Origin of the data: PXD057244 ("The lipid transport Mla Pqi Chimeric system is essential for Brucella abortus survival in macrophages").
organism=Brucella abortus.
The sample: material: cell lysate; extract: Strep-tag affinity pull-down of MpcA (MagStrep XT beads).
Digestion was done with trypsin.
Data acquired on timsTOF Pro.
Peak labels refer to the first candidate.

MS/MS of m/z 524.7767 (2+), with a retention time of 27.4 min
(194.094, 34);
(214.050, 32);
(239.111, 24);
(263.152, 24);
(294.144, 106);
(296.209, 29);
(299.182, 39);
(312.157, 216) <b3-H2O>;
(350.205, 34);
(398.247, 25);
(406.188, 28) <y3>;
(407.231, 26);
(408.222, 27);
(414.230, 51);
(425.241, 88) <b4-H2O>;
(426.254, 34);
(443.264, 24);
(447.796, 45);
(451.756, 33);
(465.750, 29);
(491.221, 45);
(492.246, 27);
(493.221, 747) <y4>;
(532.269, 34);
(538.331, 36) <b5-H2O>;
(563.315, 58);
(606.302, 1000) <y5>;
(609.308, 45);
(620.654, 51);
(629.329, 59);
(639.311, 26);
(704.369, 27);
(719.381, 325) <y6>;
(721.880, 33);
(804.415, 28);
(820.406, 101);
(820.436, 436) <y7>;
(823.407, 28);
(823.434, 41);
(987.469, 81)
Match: EVTLLSAC[Carbamidomethyl]R - secure
Formula: C43H77N13O15S
Theoretical neutral mass: 1047.5383 Da
Precursor mass error: +0.5 ppm
Share of listed intensity explained: 69%
Source protein: C-type lysozyme inhibitor domain-containing protein (BruAb1_0102, Q57FR6)
Species: Brucella abortus
Observed mass: 1047.539 Da
Residues the ladder does not order: E1-V2, A7-R9